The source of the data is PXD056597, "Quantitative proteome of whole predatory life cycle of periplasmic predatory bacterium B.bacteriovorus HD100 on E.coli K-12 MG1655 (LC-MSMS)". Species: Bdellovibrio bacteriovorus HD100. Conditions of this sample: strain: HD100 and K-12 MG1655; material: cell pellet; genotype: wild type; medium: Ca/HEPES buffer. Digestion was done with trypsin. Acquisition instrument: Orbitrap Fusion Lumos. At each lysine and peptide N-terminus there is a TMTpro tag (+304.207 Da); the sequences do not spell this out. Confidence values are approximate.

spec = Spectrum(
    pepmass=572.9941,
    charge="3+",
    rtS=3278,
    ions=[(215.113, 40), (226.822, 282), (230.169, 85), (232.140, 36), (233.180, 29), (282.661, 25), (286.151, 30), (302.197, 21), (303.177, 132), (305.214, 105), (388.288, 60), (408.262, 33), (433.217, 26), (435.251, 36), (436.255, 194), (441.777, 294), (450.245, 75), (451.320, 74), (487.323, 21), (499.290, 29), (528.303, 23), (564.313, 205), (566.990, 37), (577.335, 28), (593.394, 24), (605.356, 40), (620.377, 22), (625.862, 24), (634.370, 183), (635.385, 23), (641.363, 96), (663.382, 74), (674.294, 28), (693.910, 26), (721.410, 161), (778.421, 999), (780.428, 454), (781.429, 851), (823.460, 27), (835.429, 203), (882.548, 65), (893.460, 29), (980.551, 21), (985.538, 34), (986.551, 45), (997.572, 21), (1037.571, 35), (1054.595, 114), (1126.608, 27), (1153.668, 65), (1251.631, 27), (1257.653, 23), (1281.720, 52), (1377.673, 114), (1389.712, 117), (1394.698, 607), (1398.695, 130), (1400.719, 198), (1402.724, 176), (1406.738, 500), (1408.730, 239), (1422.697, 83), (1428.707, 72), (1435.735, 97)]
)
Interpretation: MQVGDKFAGR [high]
Calculated mass: 1715.9638 Da; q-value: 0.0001; Protein match: DNA-directed RNA polymerase subunit beta (rpoB, Q6MJ09); Neutral mass: 1715.960 Da; Order taken from the database: G9-R10
Annotation:
441.777 → y_5(2+)
564.313 → b_2
835.429 → b_5
436.255 → b_1
634.370 → b_6(2+)
303.177 → y_3
1054.595 → y_7
305.214 → cleaved tag
641.363 → y_9(2+)
450.245 → y_4
663.382 → b_3
1153.668 → y_8
882.548 → y_5
1281.720 → y_9
215.113 → y_2-17
605.356 → int GDK
566.990 → precursor-18(3+)
232.140 → y_2
1037.571 → y_7-17
408.262 → a_1
286.151 → y_3-17
499.290 → y_6(2+)
577.335 → y_8(2+)
433.217 → y_4-17
625.862 → b_6-17(2+)
635.385 → a_3
997.572 → y_6
980.551 → y_6-17